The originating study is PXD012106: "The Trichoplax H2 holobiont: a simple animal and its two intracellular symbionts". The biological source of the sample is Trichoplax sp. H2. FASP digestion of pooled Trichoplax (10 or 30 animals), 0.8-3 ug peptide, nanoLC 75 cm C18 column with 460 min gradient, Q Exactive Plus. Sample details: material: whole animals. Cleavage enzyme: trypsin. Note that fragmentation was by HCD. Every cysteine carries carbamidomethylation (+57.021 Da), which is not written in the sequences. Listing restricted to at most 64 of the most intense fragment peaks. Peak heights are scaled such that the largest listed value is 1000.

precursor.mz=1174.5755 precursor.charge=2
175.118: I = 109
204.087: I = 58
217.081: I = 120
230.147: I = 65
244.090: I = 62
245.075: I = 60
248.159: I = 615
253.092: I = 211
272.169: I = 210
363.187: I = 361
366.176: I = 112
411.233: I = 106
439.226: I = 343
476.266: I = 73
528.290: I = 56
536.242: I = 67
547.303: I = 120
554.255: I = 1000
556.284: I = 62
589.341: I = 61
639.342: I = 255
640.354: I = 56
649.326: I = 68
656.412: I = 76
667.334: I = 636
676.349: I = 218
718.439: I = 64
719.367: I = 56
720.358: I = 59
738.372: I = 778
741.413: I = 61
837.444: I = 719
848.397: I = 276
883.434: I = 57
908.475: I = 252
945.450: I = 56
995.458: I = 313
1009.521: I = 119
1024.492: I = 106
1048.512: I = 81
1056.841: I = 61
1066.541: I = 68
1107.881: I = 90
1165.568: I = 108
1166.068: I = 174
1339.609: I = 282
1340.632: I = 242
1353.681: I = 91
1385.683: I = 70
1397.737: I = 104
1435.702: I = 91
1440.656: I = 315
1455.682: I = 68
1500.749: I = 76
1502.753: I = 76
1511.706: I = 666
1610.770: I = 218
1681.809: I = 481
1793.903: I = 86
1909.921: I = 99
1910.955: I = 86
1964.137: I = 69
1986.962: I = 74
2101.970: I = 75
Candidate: STLHDIAVATGGMVFGDEAIDTK (prob. 0.99)
Cleavages seen: 15 of 22
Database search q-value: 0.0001
Source protein: Heat shock protein 60 (TRIADDRAFT_54071, B3RR11)
Protein positions: 312-334
Measured neutral mass: 2347.136 Da
Order not fixed by the main ion series: S1-H4, G12-V14, G16-D17, T22-K23
Peaks accounted for:
175.118: I = 109 = ?
204.087: I = 58 = ?
217.081: I = 120 = internal DT
230.147: I = 65 = y2-H2O
244.090: I = 62 = ?
245.075: I = 60 = internal DE
248.159: I = 615 = y2
253.092: I = 211 = internal HD
272.169: I = 210 = ?
363.187: I = 361 = y3
366.176: I = 112 = internal LHD
411.233: I = 106 = a4
439.226: I = 343 = b4
476.266: I = 73 = y4
528.290: I = 56 = ?
536.242: I = 67 = b5-H2O
547.303: I = 120 = y5
554.255: I = 1000 = b5
556.284: I = 62 = ?
589.341: I = 61 = ?
639.342: I = 255 = a6
640.354: I = 56 = ?
649.326: I = 68 = b6-H2O
656.412: I = 76 = ?
667.334: I = 636 = b6
676.349: I = 218 = y6
718.439: I = 64 = ?
719.367: I = 56 = ?
720.358: I = 59 = b7-H2O
738.372: I = 778 = b7
741.413: I = 61 = ?
837.444: I = 719 = b8
848.397: I = 276 = y8
883.434: I = 57 = ?
908.475: I = 252 = b9
945.450: I = 56 = ?
995.458: I = 313 = y9
1009.521: I = 119 = b10
1024.492: I = 106 = ?
1048.512: I = 81 = ?
1056.841: I = 61 = ?
1066.541: I = 68 = b11
1107.881: I = 90 = ?
1165.568: I = 108 = p-H2O++
1166.068: I = 174 = p-NH3++
1339.609: I = 282 = y13
1340.632: I = 242 = ?
1353.681: I = 91 = b14
1385.683: I = 70 = ?
1397.737: I = 104 = ?
1435.702: I = 91 = ?
1440.656: I = 315 = y14
1455.682: I = 68 = ?
1500.749: I = 76 = b15
1502.753: I = 76 = ?
1511.706: I = 666 = y15
1610.770: I = 218 = y16
1681.809: I = 481 = y17
1793.903: I = 86 = ?
1909.921: I = 99 = y19
1910.955: I = 86 = ?
1964.137: I = 69 = ?
1986.962: I = 74 = ?
2101.970: I = 75 = ?